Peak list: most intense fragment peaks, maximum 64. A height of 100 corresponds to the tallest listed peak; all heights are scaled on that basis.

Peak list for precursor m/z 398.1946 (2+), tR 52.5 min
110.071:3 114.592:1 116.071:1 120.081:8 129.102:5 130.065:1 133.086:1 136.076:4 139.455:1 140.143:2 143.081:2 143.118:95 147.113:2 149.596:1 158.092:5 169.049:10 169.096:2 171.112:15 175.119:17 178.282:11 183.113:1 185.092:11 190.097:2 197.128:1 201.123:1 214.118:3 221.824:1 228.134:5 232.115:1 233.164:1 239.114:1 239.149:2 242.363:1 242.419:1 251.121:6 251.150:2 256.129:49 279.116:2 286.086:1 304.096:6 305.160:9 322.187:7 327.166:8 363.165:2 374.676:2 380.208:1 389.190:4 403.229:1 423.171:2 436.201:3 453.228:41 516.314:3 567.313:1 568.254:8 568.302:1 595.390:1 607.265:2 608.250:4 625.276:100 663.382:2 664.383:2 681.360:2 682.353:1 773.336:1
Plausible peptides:
  GLGDMFR (prob. 0.99)
Molecular formula: C34H54N10O10S
Monoisotopic mass: 794.3745 Da
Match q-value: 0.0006
Taxon: Homo sapiens
Observed mass: 794.375 Da
Order not shown by the fragments: G1-L2
Interpreted peaks:
120.081  imm(F)
143.118  a2
158.092  y1-NH3
171.112  b2
175.119  y1
228.134  b3
251.121  int. MF-CO
279.116  int. MF
304.096  int. GDM
305.160  y2-NH3
322.187  y2
389.190  precursor-H2O++
436.201  y3-NH3
453.228  y3
568.254  y4
607.265  y5-H2O
608.250  y5-NH3
625.276  y5

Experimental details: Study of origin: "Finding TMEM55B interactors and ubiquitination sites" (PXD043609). Taxon: Homo sapiens. Experimental condition: strain: U2OS; material: cells; genotype: overexpression of TMEM55B-GFP; extract: GFP immunoprecipitation, gel bands. Proteolysis: trypsin. Acquisition: HCD on Orbitrap Fusion Lumos.